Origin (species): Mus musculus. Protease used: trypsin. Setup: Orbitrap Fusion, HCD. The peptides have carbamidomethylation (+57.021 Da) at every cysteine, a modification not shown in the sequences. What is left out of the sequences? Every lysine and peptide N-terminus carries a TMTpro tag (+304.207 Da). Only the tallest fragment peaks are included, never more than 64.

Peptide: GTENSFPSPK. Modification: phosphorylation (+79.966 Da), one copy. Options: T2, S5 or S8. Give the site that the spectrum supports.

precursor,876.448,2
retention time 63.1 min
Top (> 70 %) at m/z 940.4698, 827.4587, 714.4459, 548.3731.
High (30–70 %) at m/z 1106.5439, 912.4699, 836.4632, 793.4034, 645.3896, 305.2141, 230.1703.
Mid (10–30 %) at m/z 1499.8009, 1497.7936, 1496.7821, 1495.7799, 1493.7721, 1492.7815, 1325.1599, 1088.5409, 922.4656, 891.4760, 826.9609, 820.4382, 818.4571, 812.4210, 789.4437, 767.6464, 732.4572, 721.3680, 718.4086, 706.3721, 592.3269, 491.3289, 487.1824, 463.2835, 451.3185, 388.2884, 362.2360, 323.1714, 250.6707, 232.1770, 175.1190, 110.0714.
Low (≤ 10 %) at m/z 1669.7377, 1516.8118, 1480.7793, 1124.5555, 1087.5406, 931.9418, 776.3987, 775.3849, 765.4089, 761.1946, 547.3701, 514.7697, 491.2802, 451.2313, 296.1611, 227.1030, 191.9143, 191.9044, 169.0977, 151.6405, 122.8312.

The site is S8, and the peptide is written GTENSFPS(ph)PK. The modification must be on S8, not on S5, to fit b5 at 793.4034, y4 at 812.4210 and b6 at 940.4698. For b4 at 706.3721, b5 at 793.4034 and b6 at 940.4698, S8 gives a match and placement on T2 gives none.

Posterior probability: 0.99
Annotated peaks:
mz,ion
451.3185,y1
548.3731,y2
812.4210,y4
362.2360,b1
463.2835,b2
592.3269,b3
706.3721,b4
793.4034,b5
940.4698,b6
714.4459,y4-H3PO4
775.3849,b5-H2O
922.4656,b6-H2O
1106.5439,b8-H3PO4
765.4089,a5
912.4699,a6
827.4587,precursor-H3PO4^2+
305.2141,whole tag